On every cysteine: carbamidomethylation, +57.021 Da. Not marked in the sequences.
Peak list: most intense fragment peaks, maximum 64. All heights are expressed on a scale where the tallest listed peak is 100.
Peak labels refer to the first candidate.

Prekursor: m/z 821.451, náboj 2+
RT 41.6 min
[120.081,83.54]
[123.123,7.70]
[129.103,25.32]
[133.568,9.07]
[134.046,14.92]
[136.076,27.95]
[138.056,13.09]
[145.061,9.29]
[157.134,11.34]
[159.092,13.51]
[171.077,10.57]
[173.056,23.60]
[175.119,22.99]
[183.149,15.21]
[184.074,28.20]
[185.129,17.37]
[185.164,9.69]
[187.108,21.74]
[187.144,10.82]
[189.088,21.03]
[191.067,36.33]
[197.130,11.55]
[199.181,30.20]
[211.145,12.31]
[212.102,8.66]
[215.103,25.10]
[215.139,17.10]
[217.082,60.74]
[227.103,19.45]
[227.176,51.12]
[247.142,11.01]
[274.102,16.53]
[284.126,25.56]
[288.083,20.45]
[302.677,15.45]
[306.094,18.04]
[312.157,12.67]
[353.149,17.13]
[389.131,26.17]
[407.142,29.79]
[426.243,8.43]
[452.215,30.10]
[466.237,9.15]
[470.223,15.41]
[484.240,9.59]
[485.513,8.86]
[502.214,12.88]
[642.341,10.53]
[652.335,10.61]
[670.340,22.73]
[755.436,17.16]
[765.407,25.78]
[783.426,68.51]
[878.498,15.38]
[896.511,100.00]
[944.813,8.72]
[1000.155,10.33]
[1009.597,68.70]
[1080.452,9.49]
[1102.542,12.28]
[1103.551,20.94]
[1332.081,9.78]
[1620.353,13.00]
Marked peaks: b9+ 896.511 | b10+ 1009.597 | b8+ 783.426 | y2+ 191.067 | y4+ 407.142 | y4-H2O+ 389.131 | int(PEG) 284.126 | y2-H2O+ 173.056 | b7+ 670.340 | y3-H2O+ 288.083 | y3+ 306.094 | a8+ 755.436 | int(EGS) 274.102 | int(PEGSV) 470.223 | b9-H2O+ 878.498 | a2+ 183.149 | y1+ 134.046 | y5-H2O+ 502.214 | b2+ 211.145 | b7-H2O+ 652.335 | b5+ 484.240
Likeliest peptide: LPEGSVSLIILLTDGD
Probability correct: 0.99
Modified residues: none; Calculated monoisotopic mass: 1640.8873 Da; Matched intensity: 42%; Cleavages seen: 10 of 15; Neutral mass: 1640.887 Da; Cleavage: one end was not made by the enzyme; Residues whose order the peaks leave open: L1-P2, E3-S5, V6-S7

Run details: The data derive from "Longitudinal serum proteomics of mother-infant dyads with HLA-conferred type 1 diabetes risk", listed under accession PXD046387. The sample analysed here came from Homo sapiens. Serum proteomes were profiled longitudinally in mother-infant dyads with HLA-conferred type 1 diabetes susceptibility, where infants were weaned to extensively hydrolyzed or regular infant formula. Maternal samples were taken in pregnancy, at delivery and postpartum, and infant samples from cord blood onward, to study feeding effects, dyad correlations and perinatal and age-related changes. Sample details: material: serum; clinical group: HLA-conferred type 1 diabetes risk; time: time of delivery. Digested with trypsin. Instrument: Q Exactive HF (fragmentation by HCD).